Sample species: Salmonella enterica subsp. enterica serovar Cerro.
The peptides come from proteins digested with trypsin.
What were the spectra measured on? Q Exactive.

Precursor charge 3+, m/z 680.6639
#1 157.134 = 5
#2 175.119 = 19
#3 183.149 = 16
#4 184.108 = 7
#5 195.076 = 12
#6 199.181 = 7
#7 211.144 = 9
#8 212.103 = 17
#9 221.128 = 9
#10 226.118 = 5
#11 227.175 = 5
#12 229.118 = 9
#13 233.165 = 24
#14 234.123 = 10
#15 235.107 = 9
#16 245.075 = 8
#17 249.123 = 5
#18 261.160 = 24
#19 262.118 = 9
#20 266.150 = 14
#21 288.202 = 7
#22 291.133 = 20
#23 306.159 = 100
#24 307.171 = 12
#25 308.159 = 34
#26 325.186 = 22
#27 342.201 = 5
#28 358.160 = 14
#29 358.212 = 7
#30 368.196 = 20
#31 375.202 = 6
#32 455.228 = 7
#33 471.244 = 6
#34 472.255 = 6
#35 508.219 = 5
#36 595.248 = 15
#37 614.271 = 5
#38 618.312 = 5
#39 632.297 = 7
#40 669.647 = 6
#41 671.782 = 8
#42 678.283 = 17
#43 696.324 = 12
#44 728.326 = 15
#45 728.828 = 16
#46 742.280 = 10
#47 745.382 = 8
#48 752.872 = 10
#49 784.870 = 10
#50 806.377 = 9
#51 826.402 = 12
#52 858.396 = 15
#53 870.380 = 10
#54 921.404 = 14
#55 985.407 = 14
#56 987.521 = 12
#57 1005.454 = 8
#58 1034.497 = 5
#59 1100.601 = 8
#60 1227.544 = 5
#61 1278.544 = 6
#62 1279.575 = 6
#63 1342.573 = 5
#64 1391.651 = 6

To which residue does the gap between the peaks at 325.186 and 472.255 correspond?
A gap of 147.069 fits phenylalanine (F), residue mass 147.068.

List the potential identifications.
NPLFLLDEIDKM[+15.9949]SSDMR
Estimated confidence: 99%

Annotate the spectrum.
306.16 = y2, 308.16 = b3-NH3, 233.17 = int(LF-CO), 261.16 = int(LF), 325.19 = b3, 175.12 = y1, 678.28 = y6-CH4SO, 212.10 = b2, 728.83 = y12++ 13C, 183.15 = int(PL-CO), 858.40 = y14++, 595.25 = y5, 728.33 = y12++, 921.40 = y8-CH4SO, 358.16 = int(LDE), 985.41 = y8, 195.08 = b2-NH3, 696.32 = y12-CH4SO++, 826.40 = y14-CH4SO++, 784.87 = y13++, 870.38 = y7, 752.87 = y13-CH4SO++, 742.28 = y6, 806.38 = y7-CH4SO, 229.12 = int(LD), 211.14 = int(PL), 671.78 = y11++, 245.08 = int(DE), 199.18 = int(LL-CO), 455.23 = b4-NH3, 358.21 = int(PLF), 184.11 = a2, 472.26 = b4, 471.24 = int(LLDE), 1391.65 = y12-CH4SO, 508.22 = y4, 1342.57 = y11, 1034.50 = y9-CH4SO, 614.27 = y10++, 342.20 = int(LLD), 1227.54 = y10, 227.18 = int(LL)

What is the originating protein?
Lon protease (lon, A0A2T9Q8D3), residues 417 to 433; it is shared, with other genes numbering 1.

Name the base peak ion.
That peak, m/z 306.159, is y2: the last 2 residues (MR), charge 1+.